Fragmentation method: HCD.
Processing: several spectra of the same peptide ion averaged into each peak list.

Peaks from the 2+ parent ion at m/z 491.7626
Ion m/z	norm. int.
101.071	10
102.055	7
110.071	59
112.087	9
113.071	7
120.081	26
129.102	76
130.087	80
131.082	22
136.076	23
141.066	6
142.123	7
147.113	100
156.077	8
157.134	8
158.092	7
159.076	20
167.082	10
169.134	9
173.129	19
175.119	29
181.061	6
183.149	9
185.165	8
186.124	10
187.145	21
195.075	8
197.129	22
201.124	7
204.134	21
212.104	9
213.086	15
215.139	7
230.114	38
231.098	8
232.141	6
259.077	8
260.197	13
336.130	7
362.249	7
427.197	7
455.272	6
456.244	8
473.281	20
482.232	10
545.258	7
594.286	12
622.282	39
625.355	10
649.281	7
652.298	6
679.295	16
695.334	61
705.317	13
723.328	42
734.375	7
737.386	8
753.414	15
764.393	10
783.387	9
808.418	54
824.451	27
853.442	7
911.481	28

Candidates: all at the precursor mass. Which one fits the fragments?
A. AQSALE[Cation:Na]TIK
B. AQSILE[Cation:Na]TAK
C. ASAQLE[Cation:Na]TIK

C (ASAQLE[Cation:Na]TIK). Matched b and y ions per candidate: 7 for A, 3 for B and 11 for C.

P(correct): 99%
Annotation:
mz,ion
147.113,y1
260.197,y2
625.355,y5
753.414,y6
824.451,y7
911.481,y8
456.244,y8^2+
159.076,b2
230.114,b3
622.282,b6
723.328,b7
129.102,y1-H2O
130.087,y1-NH3
141.066,b2-H2O
212.104,b3-H2O
705.317,b7-H2O
131.082,a2
594.286,a6
695.334,a7
101.071,immonium Q